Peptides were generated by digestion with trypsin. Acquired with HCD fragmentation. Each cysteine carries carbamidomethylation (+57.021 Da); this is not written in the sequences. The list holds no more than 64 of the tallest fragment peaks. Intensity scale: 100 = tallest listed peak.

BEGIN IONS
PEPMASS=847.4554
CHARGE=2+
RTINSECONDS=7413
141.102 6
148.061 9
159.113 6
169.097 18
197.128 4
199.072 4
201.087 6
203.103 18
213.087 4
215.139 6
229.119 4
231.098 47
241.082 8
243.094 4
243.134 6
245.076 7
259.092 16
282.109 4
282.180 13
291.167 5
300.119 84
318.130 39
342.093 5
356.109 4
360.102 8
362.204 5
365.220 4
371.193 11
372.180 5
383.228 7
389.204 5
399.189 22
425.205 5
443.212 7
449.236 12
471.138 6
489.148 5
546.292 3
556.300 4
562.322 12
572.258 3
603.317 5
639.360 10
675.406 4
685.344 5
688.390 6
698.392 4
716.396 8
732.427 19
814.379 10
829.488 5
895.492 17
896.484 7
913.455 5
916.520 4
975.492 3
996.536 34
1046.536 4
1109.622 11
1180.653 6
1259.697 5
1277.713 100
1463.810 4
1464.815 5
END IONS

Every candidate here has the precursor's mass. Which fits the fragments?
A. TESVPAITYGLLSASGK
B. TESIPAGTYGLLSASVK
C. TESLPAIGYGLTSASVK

A

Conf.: 99%
What each peak is:
1277.713 → y13
300.119 → b3-H2O
231.098 → b2
318.130 → b3
996.536 → y10
399.189 → b4-H2O
732.427 → y8
169.097 → int(PA)
203.103 → a2
895.492 → y9
282.180 → int(PAI)
449.236 → y5
562.322 → y6
1109.622 → y11
639.360 → y13++
383.228 → int(PAIT)
141.102 → int(PA-CO)
1180.653 → y12
215.139 → int(IT)
291.167 → y3
1464.815 → y15 13C
1259.697 → y13-H2O
362.204 → y4
603.317 → int(PAITYG)
1463.810 → y15
675.406 → y7
213.087 → b2-H2O
197.128 → int(VP)
546.292 → int(PAITY)